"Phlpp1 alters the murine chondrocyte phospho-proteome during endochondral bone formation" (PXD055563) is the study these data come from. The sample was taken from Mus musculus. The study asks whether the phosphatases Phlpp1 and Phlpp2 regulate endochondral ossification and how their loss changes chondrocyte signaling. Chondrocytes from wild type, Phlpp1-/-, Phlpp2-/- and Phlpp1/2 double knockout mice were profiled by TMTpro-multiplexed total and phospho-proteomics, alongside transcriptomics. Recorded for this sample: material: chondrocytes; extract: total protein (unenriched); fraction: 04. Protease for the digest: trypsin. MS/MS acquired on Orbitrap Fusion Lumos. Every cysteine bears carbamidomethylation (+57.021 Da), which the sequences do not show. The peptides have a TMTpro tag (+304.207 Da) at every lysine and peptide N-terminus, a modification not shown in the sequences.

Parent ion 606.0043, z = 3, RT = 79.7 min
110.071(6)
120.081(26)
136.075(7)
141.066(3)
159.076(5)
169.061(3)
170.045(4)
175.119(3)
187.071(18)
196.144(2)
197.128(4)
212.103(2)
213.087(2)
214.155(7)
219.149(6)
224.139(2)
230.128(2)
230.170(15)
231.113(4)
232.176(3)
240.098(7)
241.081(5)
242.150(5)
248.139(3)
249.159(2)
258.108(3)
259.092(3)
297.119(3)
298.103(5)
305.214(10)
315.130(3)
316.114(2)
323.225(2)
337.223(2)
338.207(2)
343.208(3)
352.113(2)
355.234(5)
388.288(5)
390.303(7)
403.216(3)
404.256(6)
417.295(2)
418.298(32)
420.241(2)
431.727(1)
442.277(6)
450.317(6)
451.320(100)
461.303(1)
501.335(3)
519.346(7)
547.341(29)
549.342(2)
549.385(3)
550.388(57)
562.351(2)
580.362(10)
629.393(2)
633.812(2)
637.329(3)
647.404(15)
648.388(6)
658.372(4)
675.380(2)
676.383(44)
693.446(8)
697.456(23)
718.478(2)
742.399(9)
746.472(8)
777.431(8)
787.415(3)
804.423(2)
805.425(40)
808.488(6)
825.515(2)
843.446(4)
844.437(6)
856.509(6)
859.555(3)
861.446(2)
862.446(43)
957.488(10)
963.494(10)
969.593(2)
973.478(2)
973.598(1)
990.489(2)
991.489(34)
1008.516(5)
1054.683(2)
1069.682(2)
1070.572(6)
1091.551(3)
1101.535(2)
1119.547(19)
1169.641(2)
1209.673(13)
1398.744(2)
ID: LEEEGEQFVK
How sure: near certain, 99%
Modified residues: only the fixed ones
Elemental formula: C69[13C]14H132N14[15N]4O26
Monoisotopic mass: 1814.9911 Da
Mass error: -0.0 ppm
From protein: Sterol carrier protein 2 (Scp2, P32020)
Protein positions: 444-453
Precursor neutral mass: 1814.991 Da
Fragment annotation: 120.08 (F immonium), 159.08 (internal EG-CO), 169.06 (internal EG-H2O), 187.07 (internal EG), 240.10 (internal EQ-H2O), 241.08 (internal EE-H2O), 258.11 (internal EQ), 259.09 (internal EE), 297.12 (internal GEQ-H2O), 298.10 (internal EEG-H2O), 305.21 (whole tag), 315.13 (internal GEQ), 316.11 (internal EEG), 390.30 (a1), 418.30 (b1), 451.32 (y1), 519.35 (a2), 547.34 (b2), 550.39 (y2), 648.39 (a3), 658.37 (b3-H2O), 676.38 (b3), 697.46 (y3), 777.43 (a4), 787.42 (b4-H2O), 805.43 (b4), 808.49 (y4-NH3), 825.52 (y4), 844.44 (b5-H2O), 862.45 (b5), 963.49 (a6), 973.48 (b6-H2O), 991.49 (b6), 1091.55 (a7), 1101.54 (b7-H2O), 1119.55 (b7)